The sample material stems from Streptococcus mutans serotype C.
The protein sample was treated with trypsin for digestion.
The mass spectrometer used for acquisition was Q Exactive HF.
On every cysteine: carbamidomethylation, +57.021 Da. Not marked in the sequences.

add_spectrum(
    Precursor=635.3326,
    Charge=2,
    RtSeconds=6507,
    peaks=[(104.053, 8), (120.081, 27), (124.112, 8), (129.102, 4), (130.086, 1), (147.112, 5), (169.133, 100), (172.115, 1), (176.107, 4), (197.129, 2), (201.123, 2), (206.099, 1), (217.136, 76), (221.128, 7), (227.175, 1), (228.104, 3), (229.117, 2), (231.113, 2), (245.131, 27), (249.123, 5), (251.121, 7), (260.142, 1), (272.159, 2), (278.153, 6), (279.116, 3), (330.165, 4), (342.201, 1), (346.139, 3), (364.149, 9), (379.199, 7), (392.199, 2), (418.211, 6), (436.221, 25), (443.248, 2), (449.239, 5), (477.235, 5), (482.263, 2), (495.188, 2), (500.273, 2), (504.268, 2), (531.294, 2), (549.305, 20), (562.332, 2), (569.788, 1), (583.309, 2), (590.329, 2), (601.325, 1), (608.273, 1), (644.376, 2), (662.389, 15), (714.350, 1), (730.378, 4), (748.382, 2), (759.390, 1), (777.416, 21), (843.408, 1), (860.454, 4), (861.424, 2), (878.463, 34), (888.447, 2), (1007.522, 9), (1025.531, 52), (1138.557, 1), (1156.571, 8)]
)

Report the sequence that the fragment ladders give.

The precursor at m/z 635.3326, charge 2+, has a neutral mass of 1268.651 Da.

y ladder (C-terminus first), start = water + proton (19.018):
y1 147.112: +128.094 = K
y2 278.153: +131.041 = M
y3 379.199: +101.046 = T
y4 436.221: +57.022 = G
y5 549.305: +113.084 = L/I
y6 662.389: +113.084 = L/I
y7 777.416: +115.027 = D
y8 878.463: +101.047 = T
y9 1025.531: +147.068 = F
y10 1156.571: +131.040 = M
From the end of the y ladder to the whole peptide (MH+): 113.09 = L/I

b ions in order from the N-terminus, measured from a proton (1.007):
b2 245.131: +244.124 = possibly F + P, or L/I + M (order not shown)
b3 392.199: +147.068 = F
b5 608.273: +216.074 = possibly D + T, or E + S (order not shown)

Peptide matched to the spectrum: LMFTDILGTMK, computed mass 1268.651 Da. The masses do not tell L from I, so that choice is not read from the ladders.

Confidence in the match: high
Ions assigned: 104.053 (imm M) | 120.081 (imm F) | 129.102 (y1-H2O) | 130.086 (y1-NH3) | 147.112 (y1) | 201.123 (DI-CO internal) | 217.136 (a2) | 221.128 (FT-CO internal) | 227.175 (IL internal) | 229.117 (DI internal) | 231.113 (FT-H2O internal) | 245.131 (b2) | 249.123 (FT internal) | 251.121 (MF-CO internal) | 260.142 (y2-H2O) | 272.159 (LGT internal) | 278.153 (y2) | 279.116 (MF internal) | 330.165 (TDI internal) | 342.201 (DIL internal) | 346.139 (FTD-H2O internal) | 364.149 (FTD internal) | 379.199 (y3) | 392.199 (b3) | 418.211 (y4-H2O) | 436.221 (y4) | 443.248 (TDIL internal) | 477.235 (FTDI internal) | 495.188 (MFTD internal) | 504.268 (y9-H2O^2+) | 531.294 (y5-H2O) | 549.305 (y5) | 569.788 (y10-H2O^2+) | 608.273 (b5) | 644.376 (y6-H2O) | 662.389 (y6) | 777.416 (y7) | 860.454 (y8-H2O) | 878.463 (y8) | 1007.522 (y9-H2O) | 1025.531 (y9) | 1138.557 (y10-H2O) | 1156.571 (y10)